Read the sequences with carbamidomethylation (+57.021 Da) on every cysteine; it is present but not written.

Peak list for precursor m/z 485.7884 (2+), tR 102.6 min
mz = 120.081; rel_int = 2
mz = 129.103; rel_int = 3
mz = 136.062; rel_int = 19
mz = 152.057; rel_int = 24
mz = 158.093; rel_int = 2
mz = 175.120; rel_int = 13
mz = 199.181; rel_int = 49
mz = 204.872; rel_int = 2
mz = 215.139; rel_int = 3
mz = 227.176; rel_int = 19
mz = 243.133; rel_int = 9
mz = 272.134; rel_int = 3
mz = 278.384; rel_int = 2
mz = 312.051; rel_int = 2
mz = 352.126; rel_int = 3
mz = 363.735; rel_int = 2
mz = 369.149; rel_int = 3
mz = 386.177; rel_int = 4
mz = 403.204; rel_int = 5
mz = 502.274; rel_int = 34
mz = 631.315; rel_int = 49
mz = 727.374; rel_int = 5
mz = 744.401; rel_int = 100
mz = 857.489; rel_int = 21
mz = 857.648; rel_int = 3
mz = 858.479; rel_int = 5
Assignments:
* 744.401 = y6
* 199.181 = a2
* 631.315 = y5
* 502.274 = y4
* 857.489 = y7
* 227.176 = b2
* 175.120 = y1
* 243.133 = int(LE)
* 727.374 = y6-17
* 403.204 = y3
* 386.177 = y3-17
* 272.134 = y2-17
* 215.139 = int(LE-28)
* 158.093 = y1-17
Sequence: ILLEVNNR
Confidence in the match: very strong, 99%
Formula: C42H75N13O13; Matched intensity: 82%; Bonds covered: 6 of 7; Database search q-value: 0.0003; Species: Mus musculus; Neutral mass: 969.562 Da

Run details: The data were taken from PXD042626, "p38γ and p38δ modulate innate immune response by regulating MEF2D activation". This one is from Mus musculus. Cleavage enzyme: trypsin. Acquisition instrument: Q Exactive HF.